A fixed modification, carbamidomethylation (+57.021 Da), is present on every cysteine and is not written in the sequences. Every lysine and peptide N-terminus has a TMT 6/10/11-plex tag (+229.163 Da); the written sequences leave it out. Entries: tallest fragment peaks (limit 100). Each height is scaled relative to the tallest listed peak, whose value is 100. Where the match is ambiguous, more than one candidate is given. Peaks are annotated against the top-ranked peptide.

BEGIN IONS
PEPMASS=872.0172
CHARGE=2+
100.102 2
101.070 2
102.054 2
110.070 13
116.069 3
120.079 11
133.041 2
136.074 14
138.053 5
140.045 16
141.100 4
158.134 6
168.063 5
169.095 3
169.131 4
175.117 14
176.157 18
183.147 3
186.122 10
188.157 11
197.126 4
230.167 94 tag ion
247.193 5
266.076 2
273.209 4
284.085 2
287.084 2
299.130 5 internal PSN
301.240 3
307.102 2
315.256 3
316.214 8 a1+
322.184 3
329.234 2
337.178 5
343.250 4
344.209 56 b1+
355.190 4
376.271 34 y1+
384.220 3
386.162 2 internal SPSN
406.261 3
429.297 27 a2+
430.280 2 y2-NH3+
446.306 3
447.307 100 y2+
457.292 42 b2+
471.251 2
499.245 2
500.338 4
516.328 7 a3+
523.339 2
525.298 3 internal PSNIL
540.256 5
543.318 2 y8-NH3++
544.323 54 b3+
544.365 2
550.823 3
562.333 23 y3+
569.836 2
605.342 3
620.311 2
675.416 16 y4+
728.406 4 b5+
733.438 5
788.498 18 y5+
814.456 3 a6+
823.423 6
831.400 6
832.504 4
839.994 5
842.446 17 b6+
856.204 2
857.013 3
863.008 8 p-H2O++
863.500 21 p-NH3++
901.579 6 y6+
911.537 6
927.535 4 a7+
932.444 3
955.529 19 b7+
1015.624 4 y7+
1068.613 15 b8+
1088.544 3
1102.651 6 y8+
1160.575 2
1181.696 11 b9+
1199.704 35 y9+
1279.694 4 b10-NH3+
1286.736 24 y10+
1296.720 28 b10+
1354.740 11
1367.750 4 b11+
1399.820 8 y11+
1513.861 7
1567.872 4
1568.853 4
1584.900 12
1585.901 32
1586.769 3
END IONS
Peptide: NISPSNILLDAK
Reliability: confident
PTMs: only the fixed ones; Precursor mass error: -8.3 ppm; Bond coverage: 11 of 11; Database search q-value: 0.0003; Protein match: TBC domain-containing protein kinase-like protein (NEMVEDRAFT_v1g186153, A7S642); Observed mass: 1742.020 Da

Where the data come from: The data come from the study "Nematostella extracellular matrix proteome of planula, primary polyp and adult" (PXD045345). Organism(s): Nematostella vectensis. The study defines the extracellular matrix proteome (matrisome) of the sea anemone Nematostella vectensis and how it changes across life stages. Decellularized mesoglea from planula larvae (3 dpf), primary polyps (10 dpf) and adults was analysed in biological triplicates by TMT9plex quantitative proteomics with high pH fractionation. The peptides come from proteins digested with trypsin. MS used: Q Exactive.